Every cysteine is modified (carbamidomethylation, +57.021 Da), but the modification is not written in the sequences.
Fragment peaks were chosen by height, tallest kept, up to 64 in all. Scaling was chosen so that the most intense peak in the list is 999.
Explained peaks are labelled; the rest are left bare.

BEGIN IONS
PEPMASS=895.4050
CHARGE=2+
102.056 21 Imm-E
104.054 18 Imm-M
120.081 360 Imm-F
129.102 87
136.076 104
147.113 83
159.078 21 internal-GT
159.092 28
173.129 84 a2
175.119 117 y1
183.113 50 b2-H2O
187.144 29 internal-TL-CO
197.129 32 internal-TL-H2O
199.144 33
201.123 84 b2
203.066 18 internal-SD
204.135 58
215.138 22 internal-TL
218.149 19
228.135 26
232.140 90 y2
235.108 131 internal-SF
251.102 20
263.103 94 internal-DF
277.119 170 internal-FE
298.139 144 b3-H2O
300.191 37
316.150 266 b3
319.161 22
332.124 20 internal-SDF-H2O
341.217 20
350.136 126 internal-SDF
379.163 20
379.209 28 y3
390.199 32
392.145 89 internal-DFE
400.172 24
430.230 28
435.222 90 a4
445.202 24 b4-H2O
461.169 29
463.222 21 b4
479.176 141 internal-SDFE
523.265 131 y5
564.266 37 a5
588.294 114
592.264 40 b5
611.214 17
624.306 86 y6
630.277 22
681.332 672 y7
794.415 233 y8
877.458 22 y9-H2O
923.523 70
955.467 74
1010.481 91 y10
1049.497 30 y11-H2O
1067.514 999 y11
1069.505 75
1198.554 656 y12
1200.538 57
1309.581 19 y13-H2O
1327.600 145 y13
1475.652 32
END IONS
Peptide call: LSDFEMGDTLGTGSFGR, almost certain
PTMs: none; Chemical formula: C76H116N20O28S; Neutral mass: 1788.795 Da; Order not shown by the fragments: L1-S2, D8-T9, G13-S14

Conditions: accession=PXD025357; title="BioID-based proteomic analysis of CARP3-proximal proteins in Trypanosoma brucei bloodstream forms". Source species: Trypanosoma brucei. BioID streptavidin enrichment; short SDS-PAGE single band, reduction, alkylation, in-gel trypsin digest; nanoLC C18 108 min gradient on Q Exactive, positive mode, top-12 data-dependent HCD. Conditions of this sample: material: cells; time: bloodstream form. The peptides result from digestion with trypsin. Recorded on Q Exactive. Multiply charged fragments may be listed at their singly charged m/z, since the data were charge-deconvoluted.